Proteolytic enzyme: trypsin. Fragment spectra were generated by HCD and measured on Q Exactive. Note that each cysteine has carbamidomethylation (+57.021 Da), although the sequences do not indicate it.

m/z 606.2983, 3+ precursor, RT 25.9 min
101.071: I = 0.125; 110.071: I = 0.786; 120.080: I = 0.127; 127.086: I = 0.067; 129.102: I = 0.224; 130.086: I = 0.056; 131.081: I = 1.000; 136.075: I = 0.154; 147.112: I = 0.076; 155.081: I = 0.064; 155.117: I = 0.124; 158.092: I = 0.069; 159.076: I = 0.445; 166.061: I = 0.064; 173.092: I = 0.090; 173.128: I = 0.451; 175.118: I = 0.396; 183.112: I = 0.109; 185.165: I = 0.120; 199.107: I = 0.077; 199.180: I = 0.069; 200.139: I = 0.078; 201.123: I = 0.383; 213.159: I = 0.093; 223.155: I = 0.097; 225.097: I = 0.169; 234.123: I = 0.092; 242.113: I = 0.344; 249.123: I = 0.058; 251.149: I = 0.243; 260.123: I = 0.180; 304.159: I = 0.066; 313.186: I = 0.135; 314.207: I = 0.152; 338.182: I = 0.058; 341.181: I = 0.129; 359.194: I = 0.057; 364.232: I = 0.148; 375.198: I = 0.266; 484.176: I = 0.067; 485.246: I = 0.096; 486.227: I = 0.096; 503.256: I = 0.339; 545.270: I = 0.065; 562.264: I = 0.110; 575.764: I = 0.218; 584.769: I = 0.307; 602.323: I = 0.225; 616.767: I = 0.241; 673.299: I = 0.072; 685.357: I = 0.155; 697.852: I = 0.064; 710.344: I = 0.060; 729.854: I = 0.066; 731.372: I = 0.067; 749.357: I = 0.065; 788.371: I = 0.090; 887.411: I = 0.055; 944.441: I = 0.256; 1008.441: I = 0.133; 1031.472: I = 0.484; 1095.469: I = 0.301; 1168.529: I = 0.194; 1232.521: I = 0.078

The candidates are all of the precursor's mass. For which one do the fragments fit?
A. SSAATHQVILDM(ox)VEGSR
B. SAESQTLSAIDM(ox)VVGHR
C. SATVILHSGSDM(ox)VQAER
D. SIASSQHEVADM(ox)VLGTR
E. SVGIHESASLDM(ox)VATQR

The answer is C. Match counts for b and y ions: 1 for A, 2 for B, 14 for C, 4 for D and 2 for E.

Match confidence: 99%
Annotation:
101.071: imm Q
110.071: imm H
131.081: a2
155.081: internal AT-H2O
158.092: y1-NH3
159.076: b2
173.092: internal AT
173.128: internal TV-CO
175.118: y1
183.112: internal TV-H2O
185.165: internal VI-CO
201.123: internal TV
213.159: internal VI
223.155: internal LH-CO
225.097: internal HS
242.113: b3-H2O
251.149: internal LH
260.123: b3
304.159: y2
314.207: internal TVI
338.182: internal LHS
341.181: b4-H2O
359.194: b4
364.232: internal ILH
375.198: y3
485.246: y4-H2O
486.227: y4-NH3
503.256: y4
584.769: y11-CH4SO++
602.323: y5
616.767: y11++
685.357: y6-CH4SO
697.852: y13-CH4SO++
729.854: y13++
749.357: y6
944.441: y9-CH4SO
1008.441: y9
1031.472: y10-CH4SO
1095.469: y10
1168.529: y11-CH4SO
1232.521: y11